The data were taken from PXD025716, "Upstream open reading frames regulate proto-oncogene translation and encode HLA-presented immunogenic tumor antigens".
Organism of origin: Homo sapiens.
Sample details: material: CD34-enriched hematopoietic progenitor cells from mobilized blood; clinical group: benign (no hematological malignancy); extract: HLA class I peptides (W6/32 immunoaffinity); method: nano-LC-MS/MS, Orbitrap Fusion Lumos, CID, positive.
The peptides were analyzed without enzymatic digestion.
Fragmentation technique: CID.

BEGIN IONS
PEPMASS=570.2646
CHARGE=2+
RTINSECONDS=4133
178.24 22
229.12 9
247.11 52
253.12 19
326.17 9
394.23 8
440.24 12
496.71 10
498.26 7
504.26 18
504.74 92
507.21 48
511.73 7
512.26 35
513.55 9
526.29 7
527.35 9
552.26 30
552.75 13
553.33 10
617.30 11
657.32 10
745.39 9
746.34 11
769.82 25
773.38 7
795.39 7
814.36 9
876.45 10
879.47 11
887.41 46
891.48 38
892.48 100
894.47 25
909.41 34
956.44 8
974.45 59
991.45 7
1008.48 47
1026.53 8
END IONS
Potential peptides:
1. VPEPFSTESF (90%)
Modified residues: none | Monoisotopic mass: 1138.5183 Da | Precursor error: -3.2 ppm | Bond coverage: 4 of 9 | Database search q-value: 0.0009 | Precursor neutral mass: 1138.515 Da
Peak annotations:
b9+	974.45
b8+	887.41
y2+	253.12
b6+	657.32
y7+	814.36
b3+	326.17
b9-H2O+	956.44
Probably mixed in: FLNNQEYVL/2 at m/z 570.29, with y3+ 394.23, b5+ 617.30, b7+ 909.41, b8+ 1008.48